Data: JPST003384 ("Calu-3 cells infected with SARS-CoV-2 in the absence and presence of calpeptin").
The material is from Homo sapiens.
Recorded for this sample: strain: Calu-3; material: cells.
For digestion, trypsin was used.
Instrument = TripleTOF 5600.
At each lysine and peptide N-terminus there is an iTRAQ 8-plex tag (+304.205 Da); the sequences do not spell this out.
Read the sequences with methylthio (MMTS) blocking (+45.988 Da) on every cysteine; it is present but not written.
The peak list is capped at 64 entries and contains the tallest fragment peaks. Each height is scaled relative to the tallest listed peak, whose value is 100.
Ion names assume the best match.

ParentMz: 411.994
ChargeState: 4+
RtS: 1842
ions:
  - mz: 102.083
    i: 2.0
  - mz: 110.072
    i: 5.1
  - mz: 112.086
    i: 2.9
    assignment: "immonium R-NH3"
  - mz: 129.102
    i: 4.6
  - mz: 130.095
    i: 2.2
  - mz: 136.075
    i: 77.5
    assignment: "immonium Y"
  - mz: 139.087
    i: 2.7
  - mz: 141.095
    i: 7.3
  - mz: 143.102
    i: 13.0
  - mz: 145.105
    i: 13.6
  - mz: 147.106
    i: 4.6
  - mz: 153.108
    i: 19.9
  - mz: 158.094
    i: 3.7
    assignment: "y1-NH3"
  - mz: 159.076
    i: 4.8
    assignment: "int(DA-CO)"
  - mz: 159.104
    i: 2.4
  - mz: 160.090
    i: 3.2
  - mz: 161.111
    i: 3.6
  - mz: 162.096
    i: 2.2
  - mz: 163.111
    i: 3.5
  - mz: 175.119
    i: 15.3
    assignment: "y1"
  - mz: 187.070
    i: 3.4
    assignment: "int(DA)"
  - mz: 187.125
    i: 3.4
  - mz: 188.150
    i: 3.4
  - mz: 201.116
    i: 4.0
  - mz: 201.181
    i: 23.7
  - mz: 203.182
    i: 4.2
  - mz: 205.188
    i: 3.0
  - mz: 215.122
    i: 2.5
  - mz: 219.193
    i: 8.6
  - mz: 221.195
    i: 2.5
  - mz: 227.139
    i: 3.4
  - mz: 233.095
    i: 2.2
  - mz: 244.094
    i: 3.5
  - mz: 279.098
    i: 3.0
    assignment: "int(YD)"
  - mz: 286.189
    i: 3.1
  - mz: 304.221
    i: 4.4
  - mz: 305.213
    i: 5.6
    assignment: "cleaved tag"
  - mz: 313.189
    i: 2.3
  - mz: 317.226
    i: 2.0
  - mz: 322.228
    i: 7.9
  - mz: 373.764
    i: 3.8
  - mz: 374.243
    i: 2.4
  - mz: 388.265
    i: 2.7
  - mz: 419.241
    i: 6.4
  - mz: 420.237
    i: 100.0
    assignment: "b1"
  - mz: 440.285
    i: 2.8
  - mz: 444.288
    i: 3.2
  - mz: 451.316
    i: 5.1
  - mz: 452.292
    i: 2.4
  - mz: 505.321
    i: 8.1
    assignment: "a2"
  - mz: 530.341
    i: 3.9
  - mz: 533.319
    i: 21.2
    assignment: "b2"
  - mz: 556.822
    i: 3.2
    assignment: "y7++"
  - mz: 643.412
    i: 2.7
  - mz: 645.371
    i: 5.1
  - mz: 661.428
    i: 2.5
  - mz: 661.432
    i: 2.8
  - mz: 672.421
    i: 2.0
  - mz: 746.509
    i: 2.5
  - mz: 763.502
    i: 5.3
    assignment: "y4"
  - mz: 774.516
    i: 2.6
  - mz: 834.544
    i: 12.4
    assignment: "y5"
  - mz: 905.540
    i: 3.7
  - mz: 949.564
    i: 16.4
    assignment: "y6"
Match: DLYDAGVKR (99%)
Molecular formula: C59[13C]14H121N19[15N]2O21
Theoretical neutral mass: 1643.9456 Da
Explained intensity: 55%
Precursor neutral mass: 1643.947 Da
Residues the ladder does not order: G6-K8